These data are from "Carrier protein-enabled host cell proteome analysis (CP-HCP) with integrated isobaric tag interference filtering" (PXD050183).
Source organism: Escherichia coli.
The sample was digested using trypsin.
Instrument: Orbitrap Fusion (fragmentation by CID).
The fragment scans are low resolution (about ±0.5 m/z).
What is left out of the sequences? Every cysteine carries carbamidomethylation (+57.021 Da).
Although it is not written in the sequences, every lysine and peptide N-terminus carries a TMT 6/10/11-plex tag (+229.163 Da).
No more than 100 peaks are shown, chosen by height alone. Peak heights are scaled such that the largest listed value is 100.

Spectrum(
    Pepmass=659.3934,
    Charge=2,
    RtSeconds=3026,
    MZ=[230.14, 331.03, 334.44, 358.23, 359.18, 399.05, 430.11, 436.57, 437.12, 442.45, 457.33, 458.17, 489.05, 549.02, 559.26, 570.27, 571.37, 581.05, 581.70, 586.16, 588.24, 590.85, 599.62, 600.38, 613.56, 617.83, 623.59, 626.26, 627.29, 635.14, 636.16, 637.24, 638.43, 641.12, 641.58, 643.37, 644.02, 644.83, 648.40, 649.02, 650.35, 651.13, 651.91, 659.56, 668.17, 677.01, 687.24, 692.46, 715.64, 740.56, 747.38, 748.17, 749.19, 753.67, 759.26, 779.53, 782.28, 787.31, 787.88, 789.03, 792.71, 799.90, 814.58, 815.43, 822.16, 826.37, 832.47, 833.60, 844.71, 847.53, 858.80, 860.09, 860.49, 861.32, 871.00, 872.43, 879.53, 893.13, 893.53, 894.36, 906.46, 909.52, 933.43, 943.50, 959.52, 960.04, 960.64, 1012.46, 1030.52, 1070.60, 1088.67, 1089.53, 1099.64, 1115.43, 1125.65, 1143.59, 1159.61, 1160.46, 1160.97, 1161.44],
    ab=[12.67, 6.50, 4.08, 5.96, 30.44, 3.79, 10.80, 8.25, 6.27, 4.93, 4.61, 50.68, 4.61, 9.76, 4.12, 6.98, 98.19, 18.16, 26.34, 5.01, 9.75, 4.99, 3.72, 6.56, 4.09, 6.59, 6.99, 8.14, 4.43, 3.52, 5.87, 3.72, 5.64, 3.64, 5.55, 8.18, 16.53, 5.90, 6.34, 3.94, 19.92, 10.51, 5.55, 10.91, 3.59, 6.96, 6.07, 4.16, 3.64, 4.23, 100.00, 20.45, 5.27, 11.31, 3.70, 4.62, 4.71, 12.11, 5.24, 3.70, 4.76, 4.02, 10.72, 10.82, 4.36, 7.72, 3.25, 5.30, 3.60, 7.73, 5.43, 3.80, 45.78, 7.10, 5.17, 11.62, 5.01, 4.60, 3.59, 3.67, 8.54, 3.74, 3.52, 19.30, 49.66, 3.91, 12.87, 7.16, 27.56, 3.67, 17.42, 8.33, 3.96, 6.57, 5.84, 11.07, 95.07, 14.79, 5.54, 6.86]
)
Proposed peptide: EVIPFGASLR
Est. probability: 0.99
PTMs: only the fixed ones; Error: +5.1 ppm; Backbone bonds with an ion: 8 of 9; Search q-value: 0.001; Source protein: 2-oxoglutarate dehydrogenase E1 component (sucA, P0AFG5); Taxon: Escherichia coli; Observed mass: 1316.772 Da; Order not fixed by the main ion series: P4-F5
Identified fragments:
b1: 359.18
a2: 430.11
b2: 458.17
b3: 571.37
y6 or b4-H2O: 650.35
y7: 747.38
b5: 815.43
y8: 860.49
y8 isotope: 861.32
b6: 872.43
b7: 943.50
y9: 959.52
b8-H2O: 1012.46
b8: 1030.52
b9-H2O: 1125.65
b9: 1143.59